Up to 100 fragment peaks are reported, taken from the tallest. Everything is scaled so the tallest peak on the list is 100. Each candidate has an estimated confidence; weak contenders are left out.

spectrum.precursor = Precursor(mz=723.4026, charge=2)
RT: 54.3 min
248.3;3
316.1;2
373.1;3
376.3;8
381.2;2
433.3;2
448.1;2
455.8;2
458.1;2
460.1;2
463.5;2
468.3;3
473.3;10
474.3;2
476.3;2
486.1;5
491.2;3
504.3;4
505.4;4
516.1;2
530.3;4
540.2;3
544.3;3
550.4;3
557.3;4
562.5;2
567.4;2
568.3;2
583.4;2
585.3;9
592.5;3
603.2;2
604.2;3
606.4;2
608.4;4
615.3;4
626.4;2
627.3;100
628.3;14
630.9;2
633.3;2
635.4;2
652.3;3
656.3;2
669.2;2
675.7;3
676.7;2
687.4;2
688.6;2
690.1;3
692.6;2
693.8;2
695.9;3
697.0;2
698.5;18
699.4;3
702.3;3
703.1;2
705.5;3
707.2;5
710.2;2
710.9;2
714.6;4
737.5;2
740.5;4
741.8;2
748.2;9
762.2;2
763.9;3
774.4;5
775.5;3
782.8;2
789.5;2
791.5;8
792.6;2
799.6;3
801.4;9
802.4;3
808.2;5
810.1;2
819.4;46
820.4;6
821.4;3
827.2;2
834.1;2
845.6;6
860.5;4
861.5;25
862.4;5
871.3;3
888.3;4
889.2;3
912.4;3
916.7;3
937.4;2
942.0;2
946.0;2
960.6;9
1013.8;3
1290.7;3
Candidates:
#1 WEGLVYAPPGK[TMT6plex] - 0.99
Mods: a TMT 6/10/11-plex tag on K11
Monoisotopic mass: 1444.7917 Da
Precursor error: -0.8 ppm
Share of listed intensity explained: 54%
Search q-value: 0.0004
Species: Homo sapiens
Order not shown by the fragments: W1-E2
Annotation:
b2 316.1
b3 373.1
y1 376.3
y2 433.3
y3 530.3
b5-18 567.4
b5 585.3
y4 627.3
y4 13C 628.3
y5 698.5
y5 13C 699.4
b6 748.2
b7-18 801.4
b7-18 13C 802.4
b7 819.4
b7 13C 820.4
y6 861.5
y6 13C 862.4
y7 960.6

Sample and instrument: The sample was obtained from Homo sapiens. Digestion enzyme: trypsin. MS/MS on Orbitrap Fusion Lumos, fragmentation by CID. Fragment m/z values are accurate only to about 0.5.